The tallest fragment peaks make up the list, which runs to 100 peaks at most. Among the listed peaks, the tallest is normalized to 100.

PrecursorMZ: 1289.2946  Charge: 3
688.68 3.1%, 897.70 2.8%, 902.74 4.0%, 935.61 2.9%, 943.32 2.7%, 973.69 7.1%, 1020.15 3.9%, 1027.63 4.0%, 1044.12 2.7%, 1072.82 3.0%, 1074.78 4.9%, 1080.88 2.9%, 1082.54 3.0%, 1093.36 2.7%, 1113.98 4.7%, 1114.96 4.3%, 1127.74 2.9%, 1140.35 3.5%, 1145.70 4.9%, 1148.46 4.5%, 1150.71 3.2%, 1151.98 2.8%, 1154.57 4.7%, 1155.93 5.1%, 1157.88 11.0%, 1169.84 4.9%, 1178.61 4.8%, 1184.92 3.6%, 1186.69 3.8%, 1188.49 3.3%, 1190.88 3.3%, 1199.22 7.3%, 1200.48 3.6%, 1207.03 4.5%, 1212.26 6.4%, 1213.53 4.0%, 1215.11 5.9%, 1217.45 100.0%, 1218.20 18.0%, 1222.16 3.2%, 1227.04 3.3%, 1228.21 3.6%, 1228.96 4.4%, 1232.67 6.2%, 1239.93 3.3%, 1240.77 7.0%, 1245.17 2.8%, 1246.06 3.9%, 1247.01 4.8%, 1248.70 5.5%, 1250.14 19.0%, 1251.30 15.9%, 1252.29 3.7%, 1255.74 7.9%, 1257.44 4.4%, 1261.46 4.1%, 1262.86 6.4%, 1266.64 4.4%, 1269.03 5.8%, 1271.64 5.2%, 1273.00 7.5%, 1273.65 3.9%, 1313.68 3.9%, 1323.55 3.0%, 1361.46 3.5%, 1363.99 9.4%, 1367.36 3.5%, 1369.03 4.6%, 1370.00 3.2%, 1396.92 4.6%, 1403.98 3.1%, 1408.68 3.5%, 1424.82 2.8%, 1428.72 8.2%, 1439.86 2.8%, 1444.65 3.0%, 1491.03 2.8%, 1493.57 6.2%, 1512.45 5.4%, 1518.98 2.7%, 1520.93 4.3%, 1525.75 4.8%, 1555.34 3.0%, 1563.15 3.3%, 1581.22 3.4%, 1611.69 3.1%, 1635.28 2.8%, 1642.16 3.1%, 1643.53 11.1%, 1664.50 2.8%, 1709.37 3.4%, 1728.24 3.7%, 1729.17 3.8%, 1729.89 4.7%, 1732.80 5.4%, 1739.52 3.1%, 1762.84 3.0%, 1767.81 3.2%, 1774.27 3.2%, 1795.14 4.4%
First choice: IGQVALGGSGGNPFLGQQLSQQSDYSMATADVVDAEVR
ID confidence: 0.90
PTMs: none | Molecular formula: C164H261N47O59S | Monoisotopic mass: 3864.8588 Da | Precursor mass error: +0.8 ppm | Intensity explained: 7% | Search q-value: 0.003 | Protein: AAA+ ATPase domain-containing protein (SELMODRAFT_139726, D8QR57) | Protein positions: 538-575 | Organism: Selaginella moellendorffii | Neutral mass: 3864.862 Da | Residues whose order the peaks leave open: I1-G11, N12-F14, L15-L19, S20-Y25, S26-M27, A30-R38
What each peak is:
- y13+, 1363.99
- b14+, 1255.74
- y9+, 973.69
- y11+, 1145.70
- y10+, 1074.78
- b19+, 1795.14
- b11+, 897.70

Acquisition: Material from Selaginella moellendorffii was analysed. Sample conditions: run type: fraction series; material: green tissue; extract: native protein extract, size exclusion chromatography; fraction: SEC fraction 06. Protease: trypsin. Instrument for these spectra: Orbitrap Fusion Lumos. Fragments were measured at unit resolution, so match them within 0.5 m/z.